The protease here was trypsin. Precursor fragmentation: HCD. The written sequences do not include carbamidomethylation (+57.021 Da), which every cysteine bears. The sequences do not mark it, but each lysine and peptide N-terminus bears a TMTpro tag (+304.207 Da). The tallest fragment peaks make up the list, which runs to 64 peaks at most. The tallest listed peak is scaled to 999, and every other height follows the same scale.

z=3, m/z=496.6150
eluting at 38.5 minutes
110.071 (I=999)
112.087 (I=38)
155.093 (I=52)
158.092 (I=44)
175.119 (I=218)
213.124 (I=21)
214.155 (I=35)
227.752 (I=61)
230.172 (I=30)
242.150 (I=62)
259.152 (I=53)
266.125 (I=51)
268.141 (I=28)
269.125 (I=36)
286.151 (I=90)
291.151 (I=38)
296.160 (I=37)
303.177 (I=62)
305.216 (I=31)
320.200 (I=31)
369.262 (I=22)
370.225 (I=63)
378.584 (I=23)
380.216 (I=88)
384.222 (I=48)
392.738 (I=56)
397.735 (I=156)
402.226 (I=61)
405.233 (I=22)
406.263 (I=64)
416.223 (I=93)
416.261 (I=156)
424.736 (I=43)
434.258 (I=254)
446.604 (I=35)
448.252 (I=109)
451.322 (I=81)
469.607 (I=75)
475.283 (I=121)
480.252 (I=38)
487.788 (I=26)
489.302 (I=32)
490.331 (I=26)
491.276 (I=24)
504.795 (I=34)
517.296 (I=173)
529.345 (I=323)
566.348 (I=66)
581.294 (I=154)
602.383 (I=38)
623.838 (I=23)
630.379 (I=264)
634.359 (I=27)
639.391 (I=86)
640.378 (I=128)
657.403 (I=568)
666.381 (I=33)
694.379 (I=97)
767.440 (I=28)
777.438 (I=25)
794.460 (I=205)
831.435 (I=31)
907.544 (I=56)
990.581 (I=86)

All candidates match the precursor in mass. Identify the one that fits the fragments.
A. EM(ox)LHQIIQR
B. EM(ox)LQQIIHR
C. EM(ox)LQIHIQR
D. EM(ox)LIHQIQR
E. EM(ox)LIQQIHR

It's A: EM(ox)LHQIIQR. b and y ions matched: 14 for A, 7 for B, 9 for C, 9 for D and 7 for E.

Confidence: 0.99
Annotated peaks: 110.071 [imm H]; 112.087 [imm R-NH3]; 158.092 [y1-NH3]; 175.119 [y1]; 214.155 [internal QI-CO]; 242.150 [internal QI]; 266.125 [internal HQ]; 286.151 [y2-NH3]; 303.177 [y2]; 305.216 [cleaved tag]; 397.735 [y6²⁺]; 406.263 [a1]; 416.223 [b4²⁺]; 416.261 [y3]; 434.258 [b1]; 475.283 [precursor-CH4SO³⁺]; 480.252 [b5²⁺]; 517.296 [b2-CH4SO]; 529.345 [y4]; 581.294 [b2]; 630.379 [b3-CH4SO]; 640.378 [y5-NH3]; 657.403 [y5]; 666.381 [a3]; 694.379 [b3]; 767.440 [b4-CH4SO]; 777.438 [y6-NH3]; 794.460 [y6]; 831.435 [b4]; 907.544 [y7]; 990.581 [y8-CH4SO]